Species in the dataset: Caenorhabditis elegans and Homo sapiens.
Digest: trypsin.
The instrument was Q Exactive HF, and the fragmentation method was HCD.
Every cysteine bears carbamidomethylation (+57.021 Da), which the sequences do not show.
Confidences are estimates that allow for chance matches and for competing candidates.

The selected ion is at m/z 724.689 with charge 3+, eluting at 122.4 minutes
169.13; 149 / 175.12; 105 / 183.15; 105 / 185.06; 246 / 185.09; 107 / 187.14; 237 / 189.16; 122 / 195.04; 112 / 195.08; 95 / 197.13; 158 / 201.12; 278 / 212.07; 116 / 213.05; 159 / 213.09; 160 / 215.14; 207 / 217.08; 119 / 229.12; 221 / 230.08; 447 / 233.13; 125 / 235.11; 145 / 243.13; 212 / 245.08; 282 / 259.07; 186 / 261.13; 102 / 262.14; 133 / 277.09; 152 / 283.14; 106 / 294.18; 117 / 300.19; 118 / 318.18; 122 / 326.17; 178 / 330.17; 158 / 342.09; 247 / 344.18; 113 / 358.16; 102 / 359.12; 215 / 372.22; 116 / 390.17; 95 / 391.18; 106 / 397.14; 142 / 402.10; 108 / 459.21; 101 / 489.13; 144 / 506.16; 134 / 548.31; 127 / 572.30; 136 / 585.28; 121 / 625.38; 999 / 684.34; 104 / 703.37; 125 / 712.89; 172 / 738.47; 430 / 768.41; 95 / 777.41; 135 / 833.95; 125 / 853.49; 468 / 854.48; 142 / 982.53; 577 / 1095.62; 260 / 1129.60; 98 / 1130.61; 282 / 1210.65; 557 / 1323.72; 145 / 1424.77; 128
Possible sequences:
#1 DNEM(ox)LETIDIEDLPRPQK - 99%
Modified residues: oxidation on M4; Theoretical neutral mass: 2171.0416 Da; Bonds covered: 13 of 17; Taxon: Caenorhabditis elegans; Precursor neutral mass: 2171.045 Da; Order not shown by the fragments: D1-N2, P14-R15, P16-K18
Fragment annotation:
ion	m/z
internal TI-28	187.14
internal TI-18	197.13
internal ID-28	201.12
b2-18	212.07
b2-17	213.05
internal TI	215.14
internal ED-28	217.08
internal ID	229.12
b2	230.08
internal M(ox)L-28	233.13
internal LE	243.13
internal ED	245.08
internal EM(ox)-18	259.07
internal M(ox)L	261.13
internal EM(ox)	277.09
internal DLP	326.17
internal TID	330.17
b3-17	342.09
internal LET	344.18
internal DIE	358.16
b3	359.12
y3	372.22
internal EM(ox)L	390.17
internal ETID	459.21
b4-17	489.13
b4	506.16
y9^2	548.31
y5	625.38
y12^2	712.89
y6	738.47
y13-18^2	768.41
y13^2	777.41
y14^2	833.95
y7	853.49
y8	982.53
y9	1095.62
y10	1210.65
y11	1323.72
y12	1424.77